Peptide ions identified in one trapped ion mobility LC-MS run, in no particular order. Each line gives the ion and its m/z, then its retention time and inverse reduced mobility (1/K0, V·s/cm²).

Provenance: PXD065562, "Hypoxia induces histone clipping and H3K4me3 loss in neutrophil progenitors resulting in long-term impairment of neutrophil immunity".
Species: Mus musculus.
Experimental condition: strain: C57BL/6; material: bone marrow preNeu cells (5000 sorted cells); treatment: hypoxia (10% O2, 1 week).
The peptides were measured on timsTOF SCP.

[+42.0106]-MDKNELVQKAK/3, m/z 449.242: 14.6 min, 1/K0 0.762
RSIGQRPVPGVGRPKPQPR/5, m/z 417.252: 12.2 min, 1/K0 0.830